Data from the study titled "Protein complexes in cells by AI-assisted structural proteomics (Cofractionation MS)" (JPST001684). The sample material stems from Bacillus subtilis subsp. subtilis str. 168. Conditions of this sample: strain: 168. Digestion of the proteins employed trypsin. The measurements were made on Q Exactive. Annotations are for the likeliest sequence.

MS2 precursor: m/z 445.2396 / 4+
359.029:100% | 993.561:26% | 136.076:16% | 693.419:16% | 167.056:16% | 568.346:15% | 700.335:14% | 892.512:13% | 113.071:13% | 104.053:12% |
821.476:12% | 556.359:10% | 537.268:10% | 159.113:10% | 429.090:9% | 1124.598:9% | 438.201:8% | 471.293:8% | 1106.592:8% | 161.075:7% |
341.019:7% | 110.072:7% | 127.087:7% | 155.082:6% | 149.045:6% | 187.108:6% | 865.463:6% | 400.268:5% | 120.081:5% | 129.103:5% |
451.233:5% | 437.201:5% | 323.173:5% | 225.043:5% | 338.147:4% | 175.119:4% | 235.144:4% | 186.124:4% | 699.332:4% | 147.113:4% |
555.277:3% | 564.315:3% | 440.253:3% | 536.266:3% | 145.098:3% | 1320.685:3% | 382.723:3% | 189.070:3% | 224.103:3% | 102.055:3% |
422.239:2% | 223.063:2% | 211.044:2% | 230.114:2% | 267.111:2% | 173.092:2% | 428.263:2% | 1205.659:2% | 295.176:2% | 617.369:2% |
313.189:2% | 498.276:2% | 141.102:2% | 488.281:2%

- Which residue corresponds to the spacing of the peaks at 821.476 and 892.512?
  The match is alanine (A): gap 71.036, residue mass 71.037.

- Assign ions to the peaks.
  m/z 147.113: y1 +K
m/z 400.268: y3 +PR
m/z 556.359: y5 +GV
m/z 186.124: y5+++
m/z 693.419: y6 +H
m/z 821.476: y8 +GA
m/z 892.512: y9 +A
m/z 993.561: y10 +T
m/z 1124.598: y11 +M
m/z 155.082: b2 +GP
m/z 440.253: b5 +SVV
m/z 555.277: b6 +D
m/z 129.103: y1-H2O
m/z 488.281: y10-H2O++
m/z 1106.592: y11-H2O
m/z 1205.659: y12-H2O
m/z 1320.685: y13-H2O
m/z 224.103: b3-H2O
m/z 323.173: b4-H2O
m/z 422.239: b5-H2O
m/z 537.268: b6-H2O
m/z 127.087: a2
m/z 230.114: int TAG
m/z 104.053: immonium M
m/z 110.072: immonium H

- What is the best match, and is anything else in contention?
  GPSVVDVMTAGAHGVPRK
Probability correct: 0.99

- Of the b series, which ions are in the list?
  b2, b5 and b6.

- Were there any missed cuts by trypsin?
  1 in total, after R17.

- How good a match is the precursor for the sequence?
  The error is -0.7 ppm relative to the theoretical m/z of 445.2399.

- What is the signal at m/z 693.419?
  The ion y6 accounts for m/z 693.419: the last 6 residues (HGVPRK), charge 1+.